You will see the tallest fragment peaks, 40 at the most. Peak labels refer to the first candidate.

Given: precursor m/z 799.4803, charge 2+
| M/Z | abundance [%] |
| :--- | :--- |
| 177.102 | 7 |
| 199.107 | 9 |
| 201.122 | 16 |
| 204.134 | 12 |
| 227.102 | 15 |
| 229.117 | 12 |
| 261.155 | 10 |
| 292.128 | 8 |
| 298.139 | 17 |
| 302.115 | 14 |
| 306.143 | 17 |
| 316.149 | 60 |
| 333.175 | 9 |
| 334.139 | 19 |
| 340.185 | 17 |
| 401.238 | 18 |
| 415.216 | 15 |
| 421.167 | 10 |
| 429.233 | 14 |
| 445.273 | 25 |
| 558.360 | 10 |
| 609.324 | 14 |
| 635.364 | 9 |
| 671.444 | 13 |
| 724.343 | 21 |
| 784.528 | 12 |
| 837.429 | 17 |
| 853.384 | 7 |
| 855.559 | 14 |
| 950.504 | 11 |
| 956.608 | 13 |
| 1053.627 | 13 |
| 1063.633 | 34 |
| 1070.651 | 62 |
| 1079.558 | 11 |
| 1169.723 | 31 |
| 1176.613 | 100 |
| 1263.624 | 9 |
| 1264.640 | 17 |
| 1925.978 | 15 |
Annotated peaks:
mz,ion
261.155,y2
445.273,y4
558.360,y5
671.444,y6
784.528,y7
855.559,y8
956.608,y9
1070.651,y10
1169.723,y11
201.122,b2
316.149,b3
429.233,b4
1053.627,y10-NH3
298.139,b3-H2O
401.238,a4
229.117,DL internal
415.216,SDLV internal
Shortlist: {"LSDLVNTAILIALNK": "99%"}
PTMs: none | Formula: C72H128N18O22 | Monoisotopic mass: 1596.9451 Da | Intensity explained: 47% | Cleavages seen: 11 of 14 | Protein's organism: Homo sapiens | Measured neutral mass: 1596.946 Da | Stretches of unproven order: L1-S2, A12-L13, N14-K15

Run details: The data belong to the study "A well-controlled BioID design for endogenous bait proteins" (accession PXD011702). Origin (species): Homo sapiens. The study develops a BioID proximity-labelling design for endogenous p53 in which a T2A-BirA* module is knocked into the TP53 locus and a base editor converts T2A cleavage into a p53-BirA* fusion, giving isogenic control and bait populations. Endogenous-design samples are compared with forced overexpression of p53-BirA* and parental controls by label-free quantification after doxorubicin treatment, in biological triplicate. The sample: strain: HCT116; material: cells; treatment: doxorubicin and biotin; dose: doxorubicin 1 µM; biotin 50 µM; time: 24 h; medium: McCoy's 5A with dialyzed FBS; extract: streptavidin enrichment of biotinylated proteins. Proteolytic enzyme: trypsin. MS/MS acquired on Q Exactive. These are deconvoluted peaks, so an ion of higher charge, the precursor included, can appear at its 1+ m/z.